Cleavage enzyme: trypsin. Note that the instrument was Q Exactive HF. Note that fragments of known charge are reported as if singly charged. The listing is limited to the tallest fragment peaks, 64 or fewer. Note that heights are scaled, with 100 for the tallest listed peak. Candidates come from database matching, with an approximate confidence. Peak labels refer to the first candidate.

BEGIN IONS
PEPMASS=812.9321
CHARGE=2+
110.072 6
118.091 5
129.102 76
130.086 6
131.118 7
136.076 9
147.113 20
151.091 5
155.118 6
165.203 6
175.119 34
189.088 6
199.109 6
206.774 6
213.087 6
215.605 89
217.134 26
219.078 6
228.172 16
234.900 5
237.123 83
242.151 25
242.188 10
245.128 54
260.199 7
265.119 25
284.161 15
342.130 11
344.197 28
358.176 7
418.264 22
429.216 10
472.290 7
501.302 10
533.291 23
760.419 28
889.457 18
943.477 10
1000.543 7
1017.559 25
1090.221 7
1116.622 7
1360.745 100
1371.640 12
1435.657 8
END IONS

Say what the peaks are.
147.113 -> y1 +K, 260.199 -> y2 +L, 418.264 -> y4 +GT, 533.291 -> y5 +N(deam), 760.419 -> y8 +GVA, 889.457 -> y9 +E, 1017.559 -> y10 +K, 1116.622 -> y11 +V, 1360.745 -> y13 +PF, 265.119 -> b2 +TY, 129.102 -> y1-H2O, 130.086 -> y1-NH3, 242.188 -> y2-H2O, 1000.543 -> y10-NH3, 237.123 -> a2, 217.134 -> int(PF-CO), 228.172 -> int(VK), 245.128 -> int(PF), 344.197 -> int(PFV), 472.290 -> int(PFVK), 136.076 -> Y immonium

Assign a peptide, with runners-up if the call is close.
TYPFVKEGVAN(deam)GTLK
Assignment confidence: very high

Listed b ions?
b2.

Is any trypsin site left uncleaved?
1, located after K6.